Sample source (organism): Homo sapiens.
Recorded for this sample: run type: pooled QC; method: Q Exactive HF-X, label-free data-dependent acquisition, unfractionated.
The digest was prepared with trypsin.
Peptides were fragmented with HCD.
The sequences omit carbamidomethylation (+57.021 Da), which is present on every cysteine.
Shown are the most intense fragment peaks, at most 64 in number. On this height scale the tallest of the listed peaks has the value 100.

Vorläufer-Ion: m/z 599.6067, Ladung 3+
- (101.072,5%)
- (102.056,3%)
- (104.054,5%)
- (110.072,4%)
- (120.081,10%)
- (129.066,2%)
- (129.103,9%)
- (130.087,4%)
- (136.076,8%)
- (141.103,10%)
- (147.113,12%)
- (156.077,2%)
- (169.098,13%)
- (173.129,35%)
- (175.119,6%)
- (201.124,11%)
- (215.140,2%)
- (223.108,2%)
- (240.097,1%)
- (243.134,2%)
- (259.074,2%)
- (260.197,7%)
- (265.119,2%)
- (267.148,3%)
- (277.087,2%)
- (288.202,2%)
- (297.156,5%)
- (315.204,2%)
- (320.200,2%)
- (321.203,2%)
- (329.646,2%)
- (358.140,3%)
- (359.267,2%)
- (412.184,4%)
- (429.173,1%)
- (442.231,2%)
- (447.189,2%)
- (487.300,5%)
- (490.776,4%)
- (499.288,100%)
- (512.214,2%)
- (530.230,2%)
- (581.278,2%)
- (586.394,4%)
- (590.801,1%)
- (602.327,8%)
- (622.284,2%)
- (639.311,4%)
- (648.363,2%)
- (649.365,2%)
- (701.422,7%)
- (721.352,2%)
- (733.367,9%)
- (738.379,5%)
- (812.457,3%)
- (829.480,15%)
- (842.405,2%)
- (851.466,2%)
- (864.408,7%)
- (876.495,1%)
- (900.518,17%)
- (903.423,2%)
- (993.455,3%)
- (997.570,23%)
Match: EM(+15.99)VATQQEMMDAQLR
Certainty: 90%
Modified residues: oxidation on M2 | Theoretical neutral mass: 1795.7903 Da | Bonds covered: 9 of 14 | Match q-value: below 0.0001 | Protein match: NADH dehydrogenase [ubiquinone] 1 beta subcomplex subunit 7 (NDUFB7, P17568) | Residues: 38-52 | Organism: Homo sapiens | Order not shown by the fragments: E1-M2, V3-A4, T5-Q7, A12-Q13
Fragment matches: y(1) = 175.119; y(2) = 288.202; y(4) = 487.300; y(5) = 602.327; y(6) = 733.367; y(7) = 864.408; y(8) = 993.455; b(2) = 277.087; b(4) = 447.189; b(2)-18 = 259.074; b(3)-18 = 358.140; b(5)-18 = 530.230; a(1) = 102.056; imm. Q = 101.072; imm. M = 104.054